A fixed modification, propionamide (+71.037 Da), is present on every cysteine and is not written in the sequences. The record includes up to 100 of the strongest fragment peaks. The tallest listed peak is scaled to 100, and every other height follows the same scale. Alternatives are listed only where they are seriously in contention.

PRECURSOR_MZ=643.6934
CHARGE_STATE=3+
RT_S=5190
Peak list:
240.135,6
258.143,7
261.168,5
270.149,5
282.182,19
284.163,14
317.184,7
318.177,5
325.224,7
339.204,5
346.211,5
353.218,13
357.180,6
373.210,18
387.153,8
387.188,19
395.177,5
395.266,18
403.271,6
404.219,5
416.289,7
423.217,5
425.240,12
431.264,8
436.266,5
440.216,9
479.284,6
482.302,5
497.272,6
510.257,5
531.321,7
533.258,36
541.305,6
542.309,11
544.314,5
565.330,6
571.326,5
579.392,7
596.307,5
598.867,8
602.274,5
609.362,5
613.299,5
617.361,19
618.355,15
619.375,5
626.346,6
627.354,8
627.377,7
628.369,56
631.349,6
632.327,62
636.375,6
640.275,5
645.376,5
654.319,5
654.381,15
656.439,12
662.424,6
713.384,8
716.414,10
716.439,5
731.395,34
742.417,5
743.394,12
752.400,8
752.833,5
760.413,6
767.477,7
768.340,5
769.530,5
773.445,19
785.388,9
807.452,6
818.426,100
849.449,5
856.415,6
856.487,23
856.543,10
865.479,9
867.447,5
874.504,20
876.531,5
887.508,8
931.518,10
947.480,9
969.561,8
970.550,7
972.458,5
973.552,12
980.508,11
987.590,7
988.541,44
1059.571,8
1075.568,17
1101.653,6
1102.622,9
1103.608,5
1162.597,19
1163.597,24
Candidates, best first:
* STIAPALISSGLSVVEQEK - 99%
PTMs: none | Calculated mass: 1928.0466 Da | Precursor mass error: +6.1 ppm | Share of listed intensity explained: 46% | Source protein: Gamma-enolase (ENO2, P09104) | Organism: Homo sapiens | Precursor neutral mass: 1928.058 Da | Cleavage: one end was not made by the enzyme
Matched peaks: int. APA at 240.14, y2-H2O at 258.14, int. IAP at 282.18, b3-H2O at 284.16, int. IAPA at 353.22, int. VEQ at 357.18, b4 at 373.21, int. EQE at 387.15, y3-NH3 at 387.19, int. PALI at 395.27, y3 at 404.22, int. PALIS at 482.30, y4 at 533.26, b6 at 541.31, y5 at 632.33, b7-H2O at 636.38, b7 at 654.38, y6-H2O at 713.38, y6 at 731.40, b8 at 767.48, y7 at 818.43, y8 at 931.52, y9 at 988.54, y10 at 1075.57, y11 at 1162.60, y11 13C at 1163.60

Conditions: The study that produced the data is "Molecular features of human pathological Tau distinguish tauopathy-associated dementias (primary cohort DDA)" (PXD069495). The sample is from Homo sapiens. The sample: material: cerebral cortex; clinical group: chronic traumatic encephalopathy; extract: sarkosyl-insoluble fraction. Digestion was done with trypsin. The measurements were made on timsTOF Pro.